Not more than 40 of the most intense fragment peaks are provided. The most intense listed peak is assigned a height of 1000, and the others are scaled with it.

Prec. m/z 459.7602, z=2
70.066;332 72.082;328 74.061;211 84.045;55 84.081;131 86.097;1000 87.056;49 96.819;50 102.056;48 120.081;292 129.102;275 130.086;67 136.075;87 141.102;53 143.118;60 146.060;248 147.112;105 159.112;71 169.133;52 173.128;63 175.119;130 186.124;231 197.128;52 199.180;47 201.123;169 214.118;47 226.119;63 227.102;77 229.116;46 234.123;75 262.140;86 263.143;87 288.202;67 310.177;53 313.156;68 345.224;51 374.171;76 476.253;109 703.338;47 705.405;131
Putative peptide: (+57.02)-GVNFVGLR (prob. 50%) or something else (prob. 50%)
Precursor neutral mass: 917.506 Da
Interpreted peaks:
70.066;332 [?] 72.082;328 [imm V] 74.061;211 [?] 84.045;55 [?] 84.081;131 [?] 86.097;1000 [imm L/I] 87.056;49 [a1] 96.819;50 [?] 102.056;48 [?] 120.081;292 [imm F] 129.102;275 [?] 130.086;67 [?] 136.075;87 [?] 141.102;53 [?] 143.118;60 [?] 146.060;248 [?] 147.112;105 [?] 159.112;71 [?] 169.133;52 [?] 173.128;63 [?] 175.119;130 [y1] 186.124;231 [a2] 197.128;52 [?] 199.180;47 [?] 201.123;169 [?] 214.118;47 [b2] 226.119;63 [?] 227.102;77 [?] 229.116;46 [?] 234.123;75 [?] 262.140;86 [?] 263.143;87 [?] 288.202;67 [y2] 310.177;53 [?] 313.156;68 [?] 345.224;51 [y3] 374.171;76 [?] 476.253;109 [?] 703.338;47 [?] 705.405;131 [y6]

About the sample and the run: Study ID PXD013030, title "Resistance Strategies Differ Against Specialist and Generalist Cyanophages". Digestion enzyme: trypsin. Note that the data were acquired on Q Exactive with HCD fragmentation.